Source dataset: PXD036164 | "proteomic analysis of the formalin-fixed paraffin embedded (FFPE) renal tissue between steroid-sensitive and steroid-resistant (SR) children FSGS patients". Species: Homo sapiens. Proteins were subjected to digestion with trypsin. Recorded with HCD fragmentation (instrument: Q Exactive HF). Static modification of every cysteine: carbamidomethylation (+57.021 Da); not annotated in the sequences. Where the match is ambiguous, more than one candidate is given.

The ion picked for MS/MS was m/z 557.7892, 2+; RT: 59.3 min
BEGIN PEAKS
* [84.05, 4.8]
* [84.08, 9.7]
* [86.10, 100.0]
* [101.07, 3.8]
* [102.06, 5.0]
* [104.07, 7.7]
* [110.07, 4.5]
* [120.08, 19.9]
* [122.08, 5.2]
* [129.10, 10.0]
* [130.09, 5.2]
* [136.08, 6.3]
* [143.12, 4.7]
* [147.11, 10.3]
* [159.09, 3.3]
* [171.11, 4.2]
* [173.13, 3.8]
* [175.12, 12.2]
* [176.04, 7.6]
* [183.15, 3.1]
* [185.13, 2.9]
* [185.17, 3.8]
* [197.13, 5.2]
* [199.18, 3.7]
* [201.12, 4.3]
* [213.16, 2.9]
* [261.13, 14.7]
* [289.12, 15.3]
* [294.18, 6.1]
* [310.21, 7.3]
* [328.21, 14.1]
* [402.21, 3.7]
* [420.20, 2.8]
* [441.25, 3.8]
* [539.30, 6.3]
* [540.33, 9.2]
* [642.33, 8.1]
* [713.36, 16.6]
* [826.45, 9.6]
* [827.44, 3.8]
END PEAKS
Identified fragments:
- y1 +K, 147.11
- y2 +F, 294.18
- y3 +F, 441.25
- y5 +SN, 642.33
- y6 +A, 713.36
- y7 +L, 826.45
- b1 +[+27.9949]-M[+15.9949], 176.04
- b2 +I, 289.12
- b3 +L, 402.21
- y1-H2O, 129.10
- y1-NH3, 130.09
- a2, 261.13
- Imm-K-NH3, 84.08
- Imm-L/I, 86.10
- Imm-F, 120.08
Best match: [+27.9949]-M[+15.9949]ILASNFFK
Conf.: 90%
Other contenders: none close
Modified residues: formylation on the N-terminus and oxidation on M1; Theoretical neutral mass: 1113.5529 Da; Cleavages seen: 7 of 8; Protein: Cytosolic 10-formyltetrahydrofolate dehydrogenase (ALDH1L1, O75891); Protein positions: 299-307; Species: Homo sapiens